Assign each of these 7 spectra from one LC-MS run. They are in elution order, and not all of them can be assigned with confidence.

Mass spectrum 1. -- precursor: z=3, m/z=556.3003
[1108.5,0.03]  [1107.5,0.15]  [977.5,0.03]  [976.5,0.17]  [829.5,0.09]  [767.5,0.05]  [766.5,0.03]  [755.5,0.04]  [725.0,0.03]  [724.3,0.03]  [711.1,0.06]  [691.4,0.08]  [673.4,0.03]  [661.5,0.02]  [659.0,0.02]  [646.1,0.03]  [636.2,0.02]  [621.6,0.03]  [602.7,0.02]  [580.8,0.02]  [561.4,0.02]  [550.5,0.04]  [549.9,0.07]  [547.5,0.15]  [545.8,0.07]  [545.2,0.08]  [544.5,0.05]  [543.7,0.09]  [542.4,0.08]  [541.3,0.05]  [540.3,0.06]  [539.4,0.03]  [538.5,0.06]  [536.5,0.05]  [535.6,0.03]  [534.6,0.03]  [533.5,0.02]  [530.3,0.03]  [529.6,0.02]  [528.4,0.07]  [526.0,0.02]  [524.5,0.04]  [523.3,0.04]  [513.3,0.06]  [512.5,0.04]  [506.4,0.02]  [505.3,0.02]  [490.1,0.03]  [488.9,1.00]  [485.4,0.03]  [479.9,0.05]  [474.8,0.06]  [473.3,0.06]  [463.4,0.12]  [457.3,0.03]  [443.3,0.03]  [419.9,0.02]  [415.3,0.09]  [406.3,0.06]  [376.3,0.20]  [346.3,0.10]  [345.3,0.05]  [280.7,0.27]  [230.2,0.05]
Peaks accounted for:
488.9 → b7++
280.7 → y3++
376.3 → y1
976.5 → b7
1107.5 → b8
463.4 → y2
346.3 → y4++
829.5 → b6
415.3 → b6++
545.2 → b8-H2O++
691.4 → y4
542.4 → y3-H2O
1108.5 → b8 iso1
673.4 → y4-H2O
977.5 → b7 iso1
457.3 → a3
485.4 → b3
419.9 → y5++
Putative peptide: [TMT6plex]-ASPQSEFMPSK[TMT6plex] (confident, 99%)

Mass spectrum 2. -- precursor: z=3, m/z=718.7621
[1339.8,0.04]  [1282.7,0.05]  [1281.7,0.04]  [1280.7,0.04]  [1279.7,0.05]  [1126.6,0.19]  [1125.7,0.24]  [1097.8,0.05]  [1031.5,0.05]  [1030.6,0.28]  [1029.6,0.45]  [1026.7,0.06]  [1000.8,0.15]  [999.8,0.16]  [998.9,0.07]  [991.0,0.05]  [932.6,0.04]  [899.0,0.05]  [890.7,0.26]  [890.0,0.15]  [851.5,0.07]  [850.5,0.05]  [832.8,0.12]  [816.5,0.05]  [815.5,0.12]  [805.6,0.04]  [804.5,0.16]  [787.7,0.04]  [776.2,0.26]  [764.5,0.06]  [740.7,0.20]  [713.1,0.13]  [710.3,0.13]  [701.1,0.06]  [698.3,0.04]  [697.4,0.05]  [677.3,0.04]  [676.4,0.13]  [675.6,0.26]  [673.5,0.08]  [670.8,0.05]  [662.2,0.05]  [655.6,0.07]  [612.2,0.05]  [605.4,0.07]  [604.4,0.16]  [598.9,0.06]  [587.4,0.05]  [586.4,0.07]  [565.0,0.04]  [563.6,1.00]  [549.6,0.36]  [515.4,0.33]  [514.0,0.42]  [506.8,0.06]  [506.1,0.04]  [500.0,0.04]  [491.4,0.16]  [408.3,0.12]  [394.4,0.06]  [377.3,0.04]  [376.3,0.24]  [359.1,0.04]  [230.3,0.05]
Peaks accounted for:
563.6 → b6++
1029.6 → y7
514.0 → b5++
515.4 → y7++
1030.6 → y7 iso1
675.6 → y4
776.2 → b10++
1125.7 → b6
376.3 → y1
740.7 → b9++
1126.6 → b6 iso1
491.4 → y2
804.5 → y5
604.4 → y3
890.0 → b12++
713.1 → prec-H2O+++
676.4 → y4 iso1
832.8 → b11++
815.5 → b3
408.3 → b3++
586.4 → y3-H2O
605.4 → y3 iso1
1026.7 → b5
612.2 → b7++
816.5 → b3 iso1
805.6 → y5 iso1
565.0 → y8++
377.3 → y1 iso1
1339.8 → y10
932.6 → y6
787.7 → a3
Putative peptide: [TMT6plex]-EK[TMT6plex]VPNVPQEALDK[TMT6plex] (confident, 99%)

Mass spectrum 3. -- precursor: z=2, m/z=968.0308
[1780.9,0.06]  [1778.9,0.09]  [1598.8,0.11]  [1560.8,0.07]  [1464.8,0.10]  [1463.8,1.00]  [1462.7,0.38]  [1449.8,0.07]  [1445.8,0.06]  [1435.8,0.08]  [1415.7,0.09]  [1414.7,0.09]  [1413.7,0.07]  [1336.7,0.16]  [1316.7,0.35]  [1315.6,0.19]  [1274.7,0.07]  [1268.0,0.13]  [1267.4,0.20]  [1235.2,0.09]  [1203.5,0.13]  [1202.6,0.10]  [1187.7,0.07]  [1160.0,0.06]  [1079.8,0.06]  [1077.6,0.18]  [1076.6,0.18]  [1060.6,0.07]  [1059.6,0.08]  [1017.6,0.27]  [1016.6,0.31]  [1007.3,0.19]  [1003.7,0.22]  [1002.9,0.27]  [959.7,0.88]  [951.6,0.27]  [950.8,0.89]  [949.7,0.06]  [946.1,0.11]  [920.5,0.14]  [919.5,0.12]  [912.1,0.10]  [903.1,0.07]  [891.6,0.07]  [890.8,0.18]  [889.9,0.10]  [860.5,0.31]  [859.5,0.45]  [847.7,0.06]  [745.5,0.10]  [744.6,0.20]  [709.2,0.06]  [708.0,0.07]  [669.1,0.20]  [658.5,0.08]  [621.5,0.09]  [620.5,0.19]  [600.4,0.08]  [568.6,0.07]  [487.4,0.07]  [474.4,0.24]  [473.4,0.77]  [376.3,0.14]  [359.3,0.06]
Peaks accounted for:
473.4 → y2
859.5 → b6
1462.7 → b11
860.5 → b6 iso1
474.4 → y2 iso1
744.6 → b5
620.5 → y3
1315.6 → b10
1076.6 → y7
376.3 → y1
1202.6 → b9
745.5 → b5 iso1
621.5 → y3 iso1
600.4 → b3
1059.6 → y7-NH3
487.4 → b2
847.7 → y5
1445.8 → b11-NH3
Putative peptide: [TMT6plex]-EQLGSDQTNLFPK[TMT6plex] (confident, 99%)

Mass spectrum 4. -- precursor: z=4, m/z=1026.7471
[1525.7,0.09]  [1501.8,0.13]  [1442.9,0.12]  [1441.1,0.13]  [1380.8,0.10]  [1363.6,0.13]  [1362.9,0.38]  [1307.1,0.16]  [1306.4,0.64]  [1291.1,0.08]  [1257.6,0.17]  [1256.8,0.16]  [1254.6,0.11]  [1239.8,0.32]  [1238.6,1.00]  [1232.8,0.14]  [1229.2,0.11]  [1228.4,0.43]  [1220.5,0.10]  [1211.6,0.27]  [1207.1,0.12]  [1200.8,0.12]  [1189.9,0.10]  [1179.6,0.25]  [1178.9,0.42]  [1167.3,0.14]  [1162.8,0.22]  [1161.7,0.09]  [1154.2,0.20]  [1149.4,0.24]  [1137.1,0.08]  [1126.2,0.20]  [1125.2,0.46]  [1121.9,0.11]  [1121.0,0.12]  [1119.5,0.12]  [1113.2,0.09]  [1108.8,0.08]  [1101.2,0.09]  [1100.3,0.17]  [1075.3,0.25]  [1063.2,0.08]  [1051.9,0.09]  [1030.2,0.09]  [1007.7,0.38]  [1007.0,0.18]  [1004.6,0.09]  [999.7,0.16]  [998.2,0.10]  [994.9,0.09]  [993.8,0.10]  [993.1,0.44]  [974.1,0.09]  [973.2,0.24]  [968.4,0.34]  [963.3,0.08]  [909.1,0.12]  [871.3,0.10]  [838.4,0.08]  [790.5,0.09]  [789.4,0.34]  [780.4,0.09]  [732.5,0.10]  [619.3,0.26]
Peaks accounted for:
1238.6 → b31+++
1306.4 → b21++
1125.2 → b28+++
1228.4 → b19++
1178.9 → b18++
1362.9 → b22++
789.4 → y7
619.3 → y5
973.2 → b14++
1162.8 → b29+++
1256.8 → b20++
1442.9 → b23++
1119.5 → y10
1200.8 → b30+++
1220.5 → y11
1380.8 → y12
732.5 → y6
790.5 → y7 iso1
1004.6 → y9
1113.2 → b17-H2O++
838.4 → b20+++
Putative peptide: [Acetyl]-M[Oxidation]EATLEQHLEDTMK[TMT6plex]NPSIVGVLC[Carbamidomethyl]TDSQGLNLGC[Carbamidomethyl]R (tentative, 60%) or [Acetyl]-MEATLEQHLEDTM[Oxidation]K[TMT6plex]NPSIVGVLC[Carbamidomethyl]TDSQGLNLGC[Carbamidomethyl]R (tentative, 40%)

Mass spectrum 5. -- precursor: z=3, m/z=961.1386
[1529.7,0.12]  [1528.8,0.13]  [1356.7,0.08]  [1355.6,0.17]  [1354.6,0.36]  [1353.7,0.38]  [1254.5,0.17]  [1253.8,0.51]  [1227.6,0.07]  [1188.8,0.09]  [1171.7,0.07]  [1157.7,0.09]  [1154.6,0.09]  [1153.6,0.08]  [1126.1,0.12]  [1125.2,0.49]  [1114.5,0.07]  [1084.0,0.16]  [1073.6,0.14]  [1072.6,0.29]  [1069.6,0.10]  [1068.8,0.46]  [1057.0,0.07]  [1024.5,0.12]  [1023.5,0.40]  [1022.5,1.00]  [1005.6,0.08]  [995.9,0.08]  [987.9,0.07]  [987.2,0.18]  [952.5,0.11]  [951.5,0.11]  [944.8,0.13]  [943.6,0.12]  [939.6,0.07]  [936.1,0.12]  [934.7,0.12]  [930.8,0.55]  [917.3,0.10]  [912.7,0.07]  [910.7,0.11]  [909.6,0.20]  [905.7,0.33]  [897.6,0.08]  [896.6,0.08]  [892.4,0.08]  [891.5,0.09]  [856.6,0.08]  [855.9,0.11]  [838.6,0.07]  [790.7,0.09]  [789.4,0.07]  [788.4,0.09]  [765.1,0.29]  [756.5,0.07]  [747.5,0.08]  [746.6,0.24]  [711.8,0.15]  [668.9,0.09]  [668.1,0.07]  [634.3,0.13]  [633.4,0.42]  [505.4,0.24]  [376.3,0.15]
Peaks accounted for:
1022.5 → b7
930.8 → y13++
1253.8 → b19++
1125.2 → b17++
1068.8 → b16++
633.4 → y3
1023.5 → b7 iso1
1353.7 → b10
1354.6 → b10 iso1
905.7 → b14++
765.1 → y10++
1072.6 → y6
746.6 → y4
505.4 → y2
909.6 → y5
987.2 → b15++ or y14-H2O++
376.3 → y1
1073.6 → y6 iso1
1528.8 → y10
1529.7 → y10 iso1
855.9 → b13++
910.7 → y5 iso1
790.7 → b12++
1154.6 → y7-NH3
891.5 → b6 or y5-H2O
995.9 → y14++
747.5 → y4 iso1
896.6 → b14-H2O++
1153.6 → y7-H2O
838.6 → y11++
1171.7 → y7
Putative peptide: [TMT6plex]-ESTSEQMPSFPEMVYYIQEK[TMT6plex] (confident, 99%)

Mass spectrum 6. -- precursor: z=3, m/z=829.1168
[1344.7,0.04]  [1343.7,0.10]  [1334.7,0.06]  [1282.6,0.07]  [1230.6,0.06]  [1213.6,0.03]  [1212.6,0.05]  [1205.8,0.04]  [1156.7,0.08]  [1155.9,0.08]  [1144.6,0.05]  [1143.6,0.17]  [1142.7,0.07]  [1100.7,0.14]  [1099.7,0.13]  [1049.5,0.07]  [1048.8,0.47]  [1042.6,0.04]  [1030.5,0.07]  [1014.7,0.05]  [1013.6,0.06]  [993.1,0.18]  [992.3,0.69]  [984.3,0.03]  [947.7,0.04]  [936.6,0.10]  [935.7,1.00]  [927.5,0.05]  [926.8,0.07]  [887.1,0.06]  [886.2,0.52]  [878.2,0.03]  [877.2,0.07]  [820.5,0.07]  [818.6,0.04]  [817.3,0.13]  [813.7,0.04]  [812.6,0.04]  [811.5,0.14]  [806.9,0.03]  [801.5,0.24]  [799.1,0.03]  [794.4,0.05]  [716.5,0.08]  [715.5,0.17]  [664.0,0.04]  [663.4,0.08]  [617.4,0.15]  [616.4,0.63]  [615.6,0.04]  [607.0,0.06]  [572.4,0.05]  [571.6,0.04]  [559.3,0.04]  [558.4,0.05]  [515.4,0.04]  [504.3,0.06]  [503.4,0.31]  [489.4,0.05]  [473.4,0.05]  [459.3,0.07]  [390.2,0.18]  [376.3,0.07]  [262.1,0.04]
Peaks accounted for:
935.7 → y17++ or b16++
992.3 → y18++ or b17++
616.4 → y5 or b4
886.2 → b15++
1048.8 → b18++
503.4 → y4
390.2 → y3
715.5 → y6
1143.6 → b9
811.5 → y7-NH3
1343.7 → b11
716.5 → y6 iso1
1030.5 → b8
820.5 → b14-H2O++
1142.7 → y10
1230.6 → b10
1013.6 → y9
504.3 → y4 iso1
1212.6 → b10-H2O
1014.7 → y9 iso1
1144.6 → b9 iso1
262.1 → y2
1344.7 → b11 iso1
812.6 → y7-NH3 iso1
1213.6 → b10-H2O iso1
Putative peptide: [TMT6plex]-SEGLPSDDLSIENALVILQSR (confident, 99%)

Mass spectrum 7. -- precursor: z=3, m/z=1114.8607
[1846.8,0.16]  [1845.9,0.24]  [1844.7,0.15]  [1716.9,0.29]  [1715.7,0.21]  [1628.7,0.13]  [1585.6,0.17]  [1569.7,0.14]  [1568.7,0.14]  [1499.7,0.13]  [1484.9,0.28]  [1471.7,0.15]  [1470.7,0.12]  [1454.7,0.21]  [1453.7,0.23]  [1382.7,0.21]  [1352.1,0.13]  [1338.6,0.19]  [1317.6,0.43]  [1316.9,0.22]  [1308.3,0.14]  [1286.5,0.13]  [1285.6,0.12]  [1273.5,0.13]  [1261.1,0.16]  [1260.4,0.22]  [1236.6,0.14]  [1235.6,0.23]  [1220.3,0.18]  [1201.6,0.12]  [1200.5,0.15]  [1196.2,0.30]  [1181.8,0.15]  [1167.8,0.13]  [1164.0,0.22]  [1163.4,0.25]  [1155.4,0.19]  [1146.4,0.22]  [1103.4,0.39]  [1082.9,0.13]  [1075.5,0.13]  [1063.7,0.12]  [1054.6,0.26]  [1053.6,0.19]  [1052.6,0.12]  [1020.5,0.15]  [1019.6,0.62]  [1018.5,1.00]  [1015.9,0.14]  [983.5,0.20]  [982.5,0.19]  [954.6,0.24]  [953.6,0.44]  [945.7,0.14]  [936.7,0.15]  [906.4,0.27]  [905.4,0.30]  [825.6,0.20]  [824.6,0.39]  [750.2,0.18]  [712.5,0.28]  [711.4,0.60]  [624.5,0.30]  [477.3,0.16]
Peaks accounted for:
1018.5 → b7
1019.6 → b7 iso1
711.4 → y4
953.6 → y6
1317.6 → y21-H2O++
824.6 → y5
624.5 → y3
905.4 → b6
712.5 → y4 iso1
1054.6 → y16++
1163.4 → y18++
954.6 → y6 iso1
1453.7 → b11
1235.6 → b9
1316.9 → b21++
1260.4 → b20++ or y20-H2O++
1382.7 → b10
1454.7 → b11 iso1
1715.7 → b13
825.6 → y5 iso1
1338.6 → y10
477.3 → y2 or y6++
1568.7 → b12
1569.7 → b12 iso1
1236.6 → b9 iso1
945.7 → y14++
1075.5 → b8
1167.8 → y8
1052.6 → y7
Putative peptide: [TMT6plex]-FAENDVIGC[Carbamidomethyl]FADFEC[Carbamidomethyl]GNDVELSFTK[TMT6plex] (confident, 99%)

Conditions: Organism: Homo sapiens. Enzymatic digestion was performed using trypsin. Peptides were fragmented with CID and the spectra were recorded on Orbitrap Fusion Lumos. Fragment m/z values are accurate only to about 0.5.